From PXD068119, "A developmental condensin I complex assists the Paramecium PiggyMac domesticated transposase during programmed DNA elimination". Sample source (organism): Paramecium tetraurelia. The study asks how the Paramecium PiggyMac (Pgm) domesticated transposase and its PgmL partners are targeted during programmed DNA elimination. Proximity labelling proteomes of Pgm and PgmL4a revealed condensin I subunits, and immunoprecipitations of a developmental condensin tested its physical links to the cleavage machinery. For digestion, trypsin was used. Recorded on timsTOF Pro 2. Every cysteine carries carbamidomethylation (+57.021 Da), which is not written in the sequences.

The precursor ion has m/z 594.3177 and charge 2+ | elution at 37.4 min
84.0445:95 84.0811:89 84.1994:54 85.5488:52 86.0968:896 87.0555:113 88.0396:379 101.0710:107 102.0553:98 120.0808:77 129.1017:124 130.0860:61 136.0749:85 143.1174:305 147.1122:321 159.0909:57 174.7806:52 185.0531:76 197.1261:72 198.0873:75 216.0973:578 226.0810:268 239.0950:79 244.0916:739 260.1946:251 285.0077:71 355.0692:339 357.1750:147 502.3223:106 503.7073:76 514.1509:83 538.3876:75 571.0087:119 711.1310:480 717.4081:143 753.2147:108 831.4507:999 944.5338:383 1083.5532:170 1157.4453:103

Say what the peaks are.
84.04 is imm. E-H2O, 84.08 is imm. K-NH3, 86.10 is imm. L/I, 87.06 is a1, 101.07 is imm. Q, 102.06 is imm. E, 129.10 is y1-H2O, 130.09 is y1-NH3, 147.11 is y1, 216.10 is a2, 226.08 is b2-H2O, 244.09 is b2, 260.19 is y2, 357.18 is b3, 502.32 is y4, 717.41 is y6, 831.45 is y7, 944.53 is y8

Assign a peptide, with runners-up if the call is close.
NEINSQLELK (prob. 0.99)

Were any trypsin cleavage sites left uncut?
Zero missed sites.

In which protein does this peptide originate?
TLDc domain-containing protein (GSPATT00023741001, A0E6U6), residues 158 to 167.

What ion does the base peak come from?
You are looking at y7 at m/z 831.4507, which corresponds to the last 7 residues (NSQLELK), charge 1+.